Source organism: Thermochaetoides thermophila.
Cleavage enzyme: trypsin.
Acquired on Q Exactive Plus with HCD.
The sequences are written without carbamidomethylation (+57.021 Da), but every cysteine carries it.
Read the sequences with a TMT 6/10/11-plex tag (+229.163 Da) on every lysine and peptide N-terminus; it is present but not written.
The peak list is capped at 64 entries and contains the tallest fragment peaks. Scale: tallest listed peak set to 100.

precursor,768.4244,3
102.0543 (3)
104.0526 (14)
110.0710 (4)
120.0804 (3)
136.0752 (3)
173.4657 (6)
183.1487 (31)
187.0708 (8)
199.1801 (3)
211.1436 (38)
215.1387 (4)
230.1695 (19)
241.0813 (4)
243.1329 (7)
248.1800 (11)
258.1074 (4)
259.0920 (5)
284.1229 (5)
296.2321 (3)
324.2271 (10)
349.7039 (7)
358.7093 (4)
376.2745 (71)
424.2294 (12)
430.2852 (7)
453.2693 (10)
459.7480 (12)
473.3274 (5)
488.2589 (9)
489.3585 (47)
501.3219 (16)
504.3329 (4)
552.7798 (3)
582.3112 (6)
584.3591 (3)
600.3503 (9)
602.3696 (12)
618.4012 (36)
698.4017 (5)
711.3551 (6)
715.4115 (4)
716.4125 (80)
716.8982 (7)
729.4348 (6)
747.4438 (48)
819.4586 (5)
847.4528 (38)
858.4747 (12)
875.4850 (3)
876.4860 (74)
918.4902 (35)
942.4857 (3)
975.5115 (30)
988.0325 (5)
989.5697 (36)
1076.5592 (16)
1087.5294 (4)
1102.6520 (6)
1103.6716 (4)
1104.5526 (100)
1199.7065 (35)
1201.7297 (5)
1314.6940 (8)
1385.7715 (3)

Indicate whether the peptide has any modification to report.
None.

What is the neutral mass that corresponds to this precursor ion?
The value is 2302.251 Da, the product of (m/z − 1.00728) and 3.

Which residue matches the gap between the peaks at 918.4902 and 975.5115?
Between the peaks lies a gap of 57.0213, matching glycine (G), for which the residue mass is 57.0215.

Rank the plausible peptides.
SLATNMAGEPLIEEEIK [99%]

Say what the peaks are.
1104.5526 b9
716.4125 b5
876.4860 y5
376.2745 y1
747.4438 y4
489.3585 y2
211.1436 internal-PL
847.4528 b6
989.5697 y6
618.4012 y3
1199.7065 y8
918.4902 b7
183.1487 internal-PL-CO
975.5115 b8
230.1695 tag ion
1076.5592 a9
501.3219 b3
104.0526 immonium M
858.4747 y5-H2O
602.3696 b4
324.2271 internal-PLI
453.2693 internal-EPLI
600.3503 y8(2+)
187.0708 internal-GE
1314.6940 b11
430.2852 b2
243.1329 internal-IE
1102.6520 y7
582.3112 internal-PLIEE
729.4348 y4-H2O
711.3551 internal-PLIEEE
819.4586 a6
698.4017 b5-H2O
284.1229 internal-GEP
259.0920 internal-EE
473.3274 a3
1087.5294 b9-NH3
241.0813 internal-EE-H2O
258.1074 internal-AGE
215.1387 internal-IE-CO
584.3591 b4-H2O
102.0543 immonium E
1385.7715 y10

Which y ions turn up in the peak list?
y1, y2, y3, y4, y5, y6, y7, y8 and y10.